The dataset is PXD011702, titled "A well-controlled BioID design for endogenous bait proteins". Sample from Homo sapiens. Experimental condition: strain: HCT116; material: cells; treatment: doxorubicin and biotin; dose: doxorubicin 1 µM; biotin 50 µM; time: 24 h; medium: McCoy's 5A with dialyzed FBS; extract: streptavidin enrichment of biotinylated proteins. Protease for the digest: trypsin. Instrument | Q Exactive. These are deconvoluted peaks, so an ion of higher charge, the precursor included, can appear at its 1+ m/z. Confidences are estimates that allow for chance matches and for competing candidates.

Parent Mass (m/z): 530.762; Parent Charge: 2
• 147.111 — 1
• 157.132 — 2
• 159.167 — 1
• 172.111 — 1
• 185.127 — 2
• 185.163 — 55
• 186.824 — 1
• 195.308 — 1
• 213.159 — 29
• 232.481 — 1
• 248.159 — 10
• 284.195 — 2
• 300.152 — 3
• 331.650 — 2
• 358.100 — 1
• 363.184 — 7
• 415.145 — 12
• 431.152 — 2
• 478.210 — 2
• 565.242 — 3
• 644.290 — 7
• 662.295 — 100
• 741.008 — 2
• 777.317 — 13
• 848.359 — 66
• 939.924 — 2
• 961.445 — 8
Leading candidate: VLADPSDDTK
Reliability: 99%
Formula: C44H73N11O19
Backbone bonds with an ion: 9 of 9
Neutral mass: 1059.509 Da
Marked peaks:
147.111,y1
157.132,internal-LA-CO
185.127,internal-LA
185.163,a2
213.159,b2
248.159,y2
284.195,b3
300.152,internal-LAD
331.650,y6 2+
363.184,y3
415.145,internal-DPSD
478.210,y4
565.242,y5
644.290,y6-H2O
662.295,y6
777.317,y7
848.359,y8
961.445,y9